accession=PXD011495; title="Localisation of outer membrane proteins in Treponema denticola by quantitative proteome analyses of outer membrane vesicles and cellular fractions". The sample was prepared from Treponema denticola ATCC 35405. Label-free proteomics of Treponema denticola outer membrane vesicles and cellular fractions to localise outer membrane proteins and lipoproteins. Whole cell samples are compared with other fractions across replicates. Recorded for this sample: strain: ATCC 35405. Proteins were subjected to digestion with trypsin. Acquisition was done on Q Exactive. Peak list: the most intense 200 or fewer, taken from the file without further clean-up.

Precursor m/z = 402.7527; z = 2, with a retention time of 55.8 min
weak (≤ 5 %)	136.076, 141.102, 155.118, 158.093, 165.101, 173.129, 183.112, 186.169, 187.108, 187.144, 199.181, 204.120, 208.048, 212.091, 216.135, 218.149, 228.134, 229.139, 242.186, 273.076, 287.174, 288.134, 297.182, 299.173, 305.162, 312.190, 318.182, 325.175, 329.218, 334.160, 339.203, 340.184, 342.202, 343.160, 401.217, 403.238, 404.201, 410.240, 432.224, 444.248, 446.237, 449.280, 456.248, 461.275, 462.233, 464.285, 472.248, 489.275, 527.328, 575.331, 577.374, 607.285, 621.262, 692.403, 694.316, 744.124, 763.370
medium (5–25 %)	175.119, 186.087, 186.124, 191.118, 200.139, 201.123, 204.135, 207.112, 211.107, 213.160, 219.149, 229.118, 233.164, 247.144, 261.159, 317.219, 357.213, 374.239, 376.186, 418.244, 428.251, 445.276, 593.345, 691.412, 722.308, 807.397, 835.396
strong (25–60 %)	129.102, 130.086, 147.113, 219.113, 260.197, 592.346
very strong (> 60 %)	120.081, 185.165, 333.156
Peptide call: LVFANLK
Confidence in the match: 99%
PTMs: none
Chemical formula: C39H65N9O9
Mass error: +0.4 ppm
Matched intensity: 72%
Bond coverage: 6 of 6
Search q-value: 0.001
From protein: Peptidase, M20/M25/M40 family (TDE_0450, Q73QJ3)
Taxon: Treponema denticola
Peaks accounted for:
m/z 120.08: imm F
m/z 129.10: y1-H2O
m/z 130.09: y1-NH3
m/z 147.11: y1
m/z 158.09: internal AN-CO
m/z 185.17: a2
m/z 186.09: internal AN
m/z 186.17: a2 isotope
m/z 191.12: internal FA-CO
m/z 200.14: internal NL-CO
m/z 213.16: b2
m/z 219.11: internal FA
m/z 219.15: internal VF-CO
m/z 228.13: internal NL
m/z 229.14: internal NL isotope
m/z 242.19: y2-H2O
m/z 247.14: internal VF
m/z 260.20: y2
m/z 299.17: internal ANL
m/z 318.18: internal VFA
m/z 333.16: internal FAN
m/z 334.16: internal FAN isotope
m/z 357.21: y3-NH3
m/z 374.24: y3
m/z 428.25: y4-NH3
m/z 432.22: internal VFAN
m/z 445.28: y4
m/z 446.24: internal FANL
m/z 592.35: y5
m/z 593.35: y5 isotope
m/z 691.41: y6